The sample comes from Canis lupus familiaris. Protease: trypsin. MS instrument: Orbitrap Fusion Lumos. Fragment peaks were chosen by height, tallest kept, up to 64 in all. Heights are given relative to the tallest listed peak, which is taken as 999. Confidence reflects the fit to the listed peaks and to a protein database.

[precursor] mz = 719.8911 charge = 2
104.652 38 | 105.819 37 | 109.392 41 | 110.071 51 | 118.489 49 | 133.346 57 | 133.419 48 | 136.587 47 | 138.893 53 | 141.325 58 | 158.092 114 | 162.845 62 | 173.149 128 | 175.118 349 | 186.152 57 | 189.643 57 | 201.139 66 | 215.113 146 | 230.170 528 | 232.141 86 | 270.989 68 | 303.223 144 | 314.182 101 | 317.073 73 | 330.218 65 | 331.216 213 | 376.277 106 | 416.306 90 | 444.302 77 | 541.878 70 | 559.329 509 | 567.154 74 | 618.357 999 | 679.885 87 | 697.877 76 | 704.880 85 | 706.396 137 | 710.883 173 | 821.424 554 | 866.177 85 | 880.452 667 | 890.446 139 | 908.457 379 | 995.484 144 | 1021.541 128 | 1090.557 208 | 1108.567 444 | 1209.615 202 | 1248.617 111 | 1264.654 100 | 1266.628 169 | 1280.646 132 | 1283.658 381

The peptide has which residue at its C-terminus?
Arginine (R).

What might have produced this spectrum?
  [TMT6plex]-TIDFDSLSVGR | secure

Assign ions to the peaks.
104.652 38 ? | 105.819 37 ? | 109.392 41 ? | 110.071 51 ? | 118.489 49 ? | 133.346 57 ? | 133.419 48 ? | 136.587 47 ? | 138.893 53 ? | 141.325 58 ? | 158.092 114 y1-NH3 | 162.845 62 ? | 173.149 128 ? | 175.118 349 y1 | 186.152 57 ? | 189.643 57 ? | 201.139 66 ? | 215.113 146 y2-NH3 | 230.170 528 whole tag | 232.141 86 y2 | 270.989 68 ? | 303.223 144 a1 | 314.182 101 y3-NH3 | 317.073 73 ? | 330.218 65 ? | 331.216 213 b1 | 376.277 106 ? | 416.306 90 a2 | 444.302 77 b2 | 541.878 70 ? | 559.329 509 b3 | 567.154 74 ? | 618.357 999 y6 | 679.885 87 ? | 697.877 76 ? | 704.880 85 ? | 706.396 137 b4 | 710.883 173 prec-H2O++ | 821.424 554 b5 | 866.177 85 ? | 880.452 667 y8 | 890.446 139 b6-H2O | 908.457 379 b6 | 995.484 144 y9 | 1021.541 128 b7 | 1090.557 208 b8-H2O | 1108.567 444 b8 | 1209.615 202 ? | 1248.617 111 ? | 1264.654 100 b10 | 1266.628 169 ? | 1280.646 132 ? | 1283.658 381 ?

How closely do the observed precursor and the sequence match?
The calculated m/z comes out at 719.8906, for an error of +0.7 ppm.

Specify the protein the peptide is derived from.
Dihydropyrimidinase-related protein 2 (DPYSL2, A0A8C0PKC1), residues 49 to 59.